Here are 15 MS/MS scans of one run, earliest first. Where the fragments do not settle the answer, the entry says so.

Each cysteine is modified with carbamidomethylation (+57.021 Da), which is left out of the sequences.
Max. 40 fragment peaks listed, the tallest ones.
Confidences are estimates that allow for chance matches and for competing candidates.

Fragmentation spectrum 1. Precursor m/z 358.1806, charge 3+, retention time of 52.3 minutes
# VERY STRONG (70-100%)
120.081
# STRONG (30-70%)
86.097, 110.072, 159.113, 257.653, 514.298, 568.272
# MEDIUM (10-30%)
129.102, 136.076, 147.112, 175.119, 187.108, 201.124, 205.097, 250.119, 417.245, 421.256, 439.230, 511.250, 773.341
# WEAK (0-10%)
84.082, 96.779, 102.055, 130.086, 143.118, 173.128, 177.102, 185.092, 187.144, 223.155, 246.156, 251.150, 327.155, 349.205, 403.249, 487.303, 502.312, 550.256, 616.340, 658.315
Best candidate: LSVDSAESHK
Match confidence: 0.70
Assigned peaks: 147.112 = y1, 658.315 = y6, 773.341 = y7, 201.124 = b2, 129.102 = y1-H2O, 130.086 = y1-NH3, 177.102 = y3-H2O++, 173.128 = a2, 84.082 = immonium K-NH3, 86.097 = immonium L/I, 102.055 = immonium E, 110.072 = immonium H

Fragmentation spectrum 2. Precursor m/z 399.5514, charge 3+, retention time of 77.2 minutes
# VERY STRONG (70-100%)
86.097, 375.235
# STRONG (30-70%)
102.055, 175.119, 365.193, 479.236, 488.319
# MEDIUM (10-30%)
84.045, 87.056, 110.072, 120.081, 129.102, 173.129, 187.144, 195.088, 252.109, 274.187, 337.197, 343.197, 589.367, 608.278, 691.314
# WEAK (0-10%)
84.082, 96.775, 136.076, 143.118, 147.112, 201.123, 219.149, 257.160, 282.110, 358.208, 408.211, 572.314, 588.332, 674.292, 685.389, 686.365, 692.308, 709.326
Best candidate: HGGLNQ(deam)TITVR
Match confidence: 0.90
Alternatives: HGGLN(deam)QTITVR, 0.10
The fragments leave the site open.
Share of listed intensity explained: 71% | Bond coverage: 9 of 10 | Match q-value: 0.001
Assigned peaks under the best match: 175.119 = y1, 274.187 = y2, 375.235 = y3, 488.319 = y4, 589.367 = y5, 195.088 = b2, 252.109 = b3, 365.193 = b4, 479.236 = b5, 608.278 = b6, 709.326 = b7, 257.160 = y2-NH3, 358.208 = y3-NH3, 691.314 = b7-H2O, 337.197 = a4, 173.129 = TV-CO internal, 201.123 = TV internal, 86.097 = immonium L/I, 87.056 = immonium N, 110.072 = immonium H

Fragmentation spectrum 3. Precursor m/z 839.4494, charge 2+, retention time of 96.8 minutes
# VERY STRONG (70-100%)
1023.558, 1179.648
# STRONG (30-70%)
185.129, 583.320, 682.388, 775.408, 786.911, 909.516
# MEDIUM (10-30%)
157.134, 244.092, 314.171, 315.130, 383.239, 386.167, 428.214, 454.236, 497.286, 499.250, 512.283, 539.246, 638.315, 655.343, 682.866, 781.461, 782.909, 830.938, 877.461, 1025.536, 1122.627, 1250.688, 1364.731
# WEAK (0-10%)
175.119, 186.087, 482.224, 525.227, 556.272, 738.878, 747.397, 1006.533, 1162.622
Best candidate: not identified

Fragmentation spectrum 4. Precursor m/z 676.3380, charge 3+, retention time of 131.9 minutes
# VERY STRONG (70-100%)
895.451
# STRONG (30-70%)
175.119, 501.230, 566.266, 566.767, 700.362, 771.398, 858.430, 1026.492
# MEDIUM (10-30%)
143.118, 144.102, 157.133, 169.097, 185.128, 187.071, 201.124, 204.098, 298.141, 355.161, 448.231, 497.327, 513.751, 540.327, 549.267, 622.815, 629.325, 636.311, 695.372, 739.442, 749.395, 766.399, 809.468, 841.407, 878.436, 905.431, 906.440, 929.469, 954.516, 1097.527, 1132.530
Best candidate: unidentified

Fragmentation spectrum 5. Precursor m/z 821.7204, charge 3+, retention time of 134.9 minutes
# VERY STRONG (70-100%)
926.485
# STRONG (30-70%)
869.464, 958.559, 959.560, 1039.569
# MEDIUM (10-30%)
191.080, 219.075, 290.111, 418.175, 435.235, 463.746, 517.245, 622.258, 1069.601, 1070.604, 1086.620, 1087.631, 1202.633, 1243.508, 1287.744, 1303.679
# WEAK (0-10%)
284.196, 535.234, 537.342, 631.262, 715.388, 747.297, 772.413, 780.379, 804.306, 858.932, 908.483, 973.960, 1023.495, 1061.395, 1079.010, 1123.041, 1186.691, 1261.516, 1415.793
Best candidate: MAAQ(deam)VEDGPCVTYIGPGGAGHFVK with an M+1 precursor
Match confidence: 0.75
Alternatives: MAAQVEDGPCVTYIGPGGAGHFVK with an M+2 precursor, 0.10
Either deamidation, or the instrument picked a heavier isotope.
Assigned peaks under the best match: 715.388 = y7, 772.413 = y8, 869.464 = y9, 435.235 = y9++, 926.485 = y10, 463.746 = y10++, 1039.569 = y11, 1202.633 = y12, 1303.679 = y13, 858.932 = y17++, 1243.508 = b12-NH3

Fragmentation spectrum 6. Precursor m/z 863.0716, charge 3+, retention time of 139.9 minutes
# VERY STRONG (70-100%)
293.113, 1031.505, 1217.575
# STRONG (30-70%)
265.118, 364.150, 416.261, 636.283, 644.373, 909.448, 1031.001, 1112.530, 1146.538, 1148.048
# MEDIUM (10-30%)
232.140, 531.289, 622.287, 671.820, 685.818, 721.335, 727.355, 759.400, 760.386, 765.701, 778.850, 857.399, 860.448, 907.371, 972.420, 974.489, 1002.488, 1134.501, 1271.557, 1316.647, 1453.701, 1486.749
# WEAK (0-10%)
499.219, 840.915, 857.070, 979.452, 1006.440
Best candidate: unidentified

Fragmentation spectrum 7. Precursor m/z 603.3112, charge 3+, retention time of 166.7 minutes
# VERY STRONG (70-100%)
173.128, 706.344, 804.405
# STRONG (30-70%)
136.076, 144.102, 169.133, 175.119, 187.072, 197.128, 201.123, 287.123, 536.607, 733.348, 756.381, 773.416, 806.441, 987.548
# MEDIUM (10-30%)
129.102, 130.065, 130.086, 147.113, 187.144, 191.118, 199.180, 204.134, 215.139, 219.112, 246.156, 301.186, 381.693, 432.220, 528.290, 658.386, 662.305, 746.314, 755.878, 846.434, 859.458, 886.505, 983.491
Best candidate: SIPVADLEHLAT(fo)TGEAR
Match confidence: 0.45
Alternatives: SIPVADLEHLATT(fo)GEAR, 0.45
The fragments leave the site open.
Assigned peaks under the best match: 175.119 = y1, 246.156 = y2, 432.220 = y4, 662.305 = y6, 733.348 = y7, 846.434 = y8, 983.491 = y9, 706.344 = y13++, 755.878 = y14++, 804.405 = y15++, 536.607 = y15+++, 201.123 = b2, 173.128 = a2, 169.133 = PV-CO internal, 187.072 = AD internal, 197.128 = PV internal, 756.381 = y14++ 13C

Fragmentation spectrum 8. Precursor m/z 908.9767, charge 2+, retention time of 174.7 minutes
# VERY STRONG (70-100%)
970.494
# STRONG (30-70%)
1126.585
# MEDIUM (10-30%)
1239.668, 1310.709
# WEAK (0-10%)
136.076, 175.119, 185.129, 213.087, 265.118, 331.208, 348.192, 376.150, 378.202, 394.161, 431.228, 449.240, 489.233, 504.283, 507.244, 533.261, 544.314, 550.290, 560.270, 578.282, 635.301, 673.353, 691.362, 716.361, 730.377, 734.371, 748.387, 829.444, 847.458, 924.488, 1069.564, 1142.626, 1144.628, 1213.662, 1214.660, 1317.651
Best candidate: ETYLALGVPGAS(fo)VAEGVR
Match confidence: 0.35
Assigned peaks: 175.119 = y1, 331.208 = y3, 970.494 = y10, 1069.564 = y11, 1126.585 = y12, 1239.668 = y13, 1310.709 = y14, 394.161 = b3, 507.244 = b4, 578.282 = b5, 691.362 = b6, 748.387 = b7, 847.458 = b8, 213.087 = b2-H2O, 376.150 = b3-H2O, 489.233 = b4-H2O, 560.270 = b5-H2O, 673.353 = b6-H2O, 730.377 = b7-H2O, 829.444 = b8-H2O, 550.290 = a5, 185.129 = LA internal, 265.118 = TY internal, 348.192 = YLA internal, 378.202 = TYL internal, 449.240 = TYLA internal, 136.076 = immonium Y

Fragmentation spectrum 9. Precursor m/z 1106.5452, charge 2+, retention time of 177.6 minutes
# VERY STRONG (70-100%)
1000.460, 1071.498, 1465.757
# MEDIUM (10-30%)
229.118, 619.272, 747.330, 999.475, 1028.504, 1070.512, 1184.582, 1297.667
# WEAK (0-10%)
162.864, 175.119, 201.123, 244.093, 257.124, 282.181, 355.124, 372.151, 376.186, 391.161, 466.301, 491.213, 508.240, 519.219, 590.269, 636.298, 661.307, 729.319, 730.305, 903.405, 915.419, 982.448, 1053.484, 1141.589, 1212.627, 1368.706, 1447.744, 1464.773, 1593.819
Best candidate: DLFDQQPALIAPGGNAYT(fo)HR
Match confidence: 0.80
Assigned peaks: 175.119 = y1, 903.405 = y8, 1000.460 = y9, 1071.498 = y10, 1184.582 = y11, 1297.667 = y12, 1368.706 = y13, 1465.757 = y14, 1593.819 = y15, 229.118 = b2, 376.186 = b3, 491.213 = b4, 619.272 = b5, 747.330 = b6, 915.419 = b8, 1028.504 = b9, 1141.589 = b10, 1212.627 = b11, 982.448 = y9-H2O, 1053.484 = y10-H2O, 1447.744 = y14-H2O, 729.319 = b6-H2O, 730.305 = b6-NH3, 201.123 = a2, 244.093 = DQ internal, 257.124 = QQ internal, 282.181 = PAL internal, 372.151 = DQQ internal, 391.161 = FDQ internal, 466.301 = PALIA internal, 519.219 = FDQQ internal

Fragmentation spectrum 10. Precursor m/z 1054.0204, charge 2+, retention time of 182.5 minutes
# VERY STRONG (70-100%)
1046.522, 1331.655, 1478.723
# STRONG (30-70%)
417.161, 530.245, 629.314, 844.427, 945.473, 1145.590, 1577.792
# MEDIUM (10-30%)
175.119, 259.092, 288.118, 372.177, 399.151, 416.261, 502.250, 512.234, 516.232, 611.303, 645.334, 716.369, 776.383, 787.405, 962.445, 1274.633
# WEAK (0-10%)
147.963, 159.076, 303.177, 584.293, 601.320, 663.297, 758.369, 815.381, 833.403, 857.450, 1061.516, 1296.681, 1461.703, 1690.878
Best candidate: no reliable match

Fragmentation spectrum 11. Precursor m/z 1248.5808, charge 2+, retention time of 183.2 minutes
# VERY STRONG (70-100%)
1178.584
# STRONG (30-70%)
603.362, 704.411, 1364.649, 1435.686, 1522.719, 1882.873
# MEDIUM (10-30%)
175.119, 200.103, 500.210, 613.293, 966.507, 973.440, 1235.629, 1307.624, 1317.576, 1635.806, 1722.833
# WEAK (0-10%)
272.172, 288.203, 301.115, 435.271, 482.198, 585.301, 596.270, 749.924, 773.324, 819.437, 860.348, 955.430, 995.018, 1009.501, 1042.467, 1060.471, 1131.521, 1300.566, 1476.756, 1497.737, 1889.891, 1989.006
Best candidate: GEGKD(me)ICSLSAGEPDFDTPAFIR
Match confidence: 0.50
Alternatives: GE(me)GKDICSLSAGEPDFDTPAFIR, 0.30; GEGK(me)DICSLSAGEPDFDTPAFIR, 0.10
The fragments leave the site open.
Assigned peaks under the best match: 175.119 = y1, 288.203 = y2, 435.271 = y3, 603.362 = y5, 704.411 = y6, 819.437 = y7, 966.507 = y8, 1178.584 = y10, 1307.624 = y11, 1364.649 = y12, 1435.686 = y13, 1522.719 = y14, 1635.806 = y15, 1722.833 = y16, 1882.873 = y17

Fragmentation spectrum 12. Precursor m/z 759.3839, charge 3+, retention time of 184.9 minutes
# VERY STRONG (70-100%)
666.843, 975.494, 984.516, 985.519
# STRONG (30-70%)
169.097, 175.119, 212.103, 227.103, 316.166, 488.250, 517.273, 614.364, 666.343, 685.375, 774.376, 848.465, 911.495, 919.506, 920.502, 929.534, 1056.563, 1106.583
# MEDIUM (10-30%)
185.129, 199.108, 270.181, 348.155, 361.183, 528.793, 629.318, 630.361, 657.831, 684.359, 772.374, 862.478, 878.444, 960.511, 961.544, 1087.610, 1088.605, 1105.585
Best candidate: VGLLDADIYGPNAPTM(ox)LGVADR with an M+2 precursor
Match confidence: 0.75
Alternatives: VGLLDADIYGPN(deam)APTM(ox)LGVADR with an M+1 precursor, 0.10
Either deamidation, or the instrument picked a heavier isotope.
Assigned peaks under the best match: 175.119 = y1, 361.183 = y3, 517.273 = y5, 630.361 = y6, 878.444 = y8, 975.494 = y9, 488.250 = y9++, 629.318 = y12++, 657.831 = y13++, 270.181 = b3, 684.359 = b7, 960.511 = b9, 911.495 = y9-CH4SO, 666.343 = b7-H2O

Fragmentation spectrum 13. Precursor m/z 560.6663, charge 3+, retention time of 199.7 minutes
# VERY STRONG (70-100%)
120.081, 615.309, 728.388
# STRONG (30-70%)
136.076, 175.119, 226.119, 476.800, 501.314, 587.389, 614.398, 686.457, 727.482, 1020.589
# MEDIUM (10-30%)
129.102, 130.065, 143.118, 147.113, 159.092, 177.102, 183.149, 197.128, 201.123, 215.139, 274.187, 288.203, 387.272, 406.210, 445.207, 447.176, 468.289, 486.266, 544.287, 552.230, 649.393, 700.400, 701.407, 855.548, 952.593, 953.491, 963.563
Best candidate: SRLD(me)ELPQLINVLR
Match confidence: 0.50
Alternatives: SR(me)LDELPQLINVLR, 0.35
The fragments leave the site open.
Assigned peaks under the best match: 175.119 = y1, 288.203 = y2, 387.272 = y3, 501.314 = y4, 614.398 = y5, 727.482 = y6, 855.548 = y7, 952.593 = y8, 476.800 = y8++, 486.266 = b4, 615.309 = b5, 728.388 = b6, 468.289 = y8-NH3++, 700.400 = a6, 226.119 = PQ internal

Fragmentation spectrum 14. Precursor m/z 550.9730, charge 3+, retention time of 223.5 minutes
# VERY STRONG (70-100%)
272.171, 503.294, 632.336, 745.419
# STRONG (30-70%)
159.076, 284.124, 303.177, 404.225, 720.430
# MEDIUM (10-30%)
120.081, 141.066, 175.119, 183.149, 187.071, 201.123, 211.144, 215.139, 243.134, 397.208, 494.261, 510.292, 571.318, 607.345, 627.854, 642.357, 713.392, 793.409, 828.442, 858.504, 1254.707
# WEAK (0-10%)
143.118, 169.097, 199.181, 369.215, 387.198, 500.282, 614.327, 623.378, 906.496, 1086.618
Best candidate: IPDAPWLLDR(me)ERR
Match confidence: 0.25
Alternatives: IPDAPWLLDRER(me)R, 0.25; IPDAPWLLD(me)RERR, 0.20; IPDAPWLLDRE(me)RR, 0.20
The fragments leave the site open.
Assigned peaks under the best match: 175.119 = y1, 745.419 = y5, 858.504 = y6, 1254.707 = y9, 627.854 = y9++, 211.144 = b2, 397.208 = b4, 494.261 = b5, 793.409 = b7, 906.496 = b8, 183.149 = a2, 369.215 = a4, 284.124 = PDA internal

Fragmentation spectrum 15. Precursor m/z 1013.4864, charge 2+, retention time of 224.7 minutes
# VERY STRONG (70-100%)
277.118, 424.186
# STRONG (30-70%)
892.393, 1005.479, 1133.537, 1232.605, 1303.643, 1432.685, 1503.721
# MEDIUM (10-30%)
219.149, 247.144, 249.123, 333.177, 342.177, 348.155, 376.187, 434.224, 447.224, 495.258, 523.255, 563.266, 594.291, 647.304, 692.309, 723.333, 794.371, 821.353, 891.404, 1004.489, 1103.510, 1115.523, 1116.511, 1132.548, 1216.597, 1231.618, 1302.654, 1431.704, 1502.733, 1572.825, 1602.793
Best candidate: FEFVAEAVQLAQ(deam)EETGEK
Match confidence: 0.99
Share of listed intensity explained: 84% | Bond coverage: 14 of 17 | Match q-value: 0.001
Assigned peaks: 333.177 = y3, 434.224 = y4, 563.266 = y5, 692.309 = y6, 821.353 = y7, 892.393 = y8, 1005.479 = y9, 1133.537 = y10, 1232.605 = y11, 1303.643 = y12, 1432.685 = y13, 1503.721 = y14, 1602.793 = y15, 277.118 = b2, 424.186 = b3, 523.255 = b4, 594.291 = b5, 723.333 = b6, 794.371 = b7, 1115.523 = y10-H2O, 1116.511 = y10-NH3, 249.123 = a2, 495.258 = a4, 1004.489 = p-H2O++, 219.149 = FV-CO internal, 247.144 = FV internal, 376.187 = EFV internal, 447.224 = EFVA internal

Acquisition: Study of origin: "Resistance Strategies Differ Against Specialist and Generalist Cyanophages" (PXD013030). Conditions of this sample: organism: Synechococcus; treatment: cyanophage infection. Peptides were produced with trypsin as the protease. MS instrument: Q Exactive | fragmentation: HCD.